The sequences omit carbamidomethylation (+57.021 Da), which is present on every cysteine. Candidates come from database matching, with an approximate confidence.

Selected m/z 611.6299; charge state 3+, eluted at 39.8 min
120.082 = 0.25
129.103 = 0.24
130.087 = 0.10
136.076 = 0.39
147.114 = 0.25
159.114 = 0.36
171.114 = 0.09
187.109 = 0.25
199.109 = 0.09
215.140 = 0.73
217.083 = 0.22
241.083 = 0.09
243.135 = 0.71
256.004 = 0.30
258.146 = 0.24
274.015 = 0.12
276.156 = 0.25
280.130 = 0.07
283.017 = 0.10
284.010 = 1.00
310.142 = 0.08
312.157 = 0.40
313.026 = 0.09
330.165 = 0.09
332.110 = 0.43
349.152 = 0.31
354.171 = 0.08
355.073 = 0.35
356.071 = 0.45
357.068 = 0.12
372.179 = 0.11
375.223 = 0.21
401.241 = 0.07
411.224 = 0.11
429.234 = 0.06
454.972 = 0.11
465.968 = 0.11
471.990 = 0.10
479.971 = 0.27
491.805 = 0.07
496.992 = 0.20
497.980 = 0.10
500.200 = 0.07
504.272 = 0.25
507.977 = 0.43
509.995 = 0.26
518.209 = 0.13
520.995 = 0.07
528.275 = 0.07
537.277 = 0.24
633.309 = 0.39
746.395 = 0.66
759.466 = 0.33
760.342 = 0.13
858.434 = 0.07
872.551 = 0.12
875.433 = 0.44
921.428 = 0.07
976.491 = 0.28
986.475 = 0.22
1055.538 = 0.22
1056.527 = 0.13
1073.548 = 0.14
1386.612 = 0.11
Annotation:
| m/z | ion |
|---|---|
| 147.114 | y1 +K |
| 276.156 | y2 +E |
| 375.223 | y3 +V |
| 504.272 | y4 +E |
| 633.309 | y5 +E |
| 746.395 | y6 +L |
| 875.433 | y7 +Q[Deamidated] |
| 976.491 | y8 +T |
| 1073.548 | y9 +P |
| 537.277 | y9(2+) |
| 243.135 | b2 +LE |
| 330.165 | b3 +S |
| 429.234 | b4 +V |
| 760.342 | b7 +SED |
| 129.103 | y1-H2O |
| 130.087 | y1-NH3 |
| 258.146 | y2-H2O |
| 1055.538 | y9-H2O |
| 1056.527 | y9-NH3 |
| 528.275 | y9-H2O(2+) |
| 1386.612 | y12-H2O |
| 312.157 | b3-H2O |
| 411.224 | b4-H2O |
| 215.140 | a2 |
| 401.241 | a4 |
| 159.114 | internal SV-CO |
| 171.114 | internal PT-CO |
| 187.109 | internal SV |
| 199.109 | internal PT |
| 217.083 | internal ES |
| 332.110 | internal SED |
| 372.179 | internal Q[Deamidated]LE |
Call: LESVSEDPTQ[Deamidated]LEEVEK, firm, 99%
Modified residues: deamidation on Q10 | Error: +5.7 ppm | Bonds covered: 12 of 15 | Taxon: Homo sapiens | Measured neutral mass: 1831.868 Da

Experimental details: The sample was obtained from Homo sapiens. The digestion used trypsin. Which fragmentation method? HCD.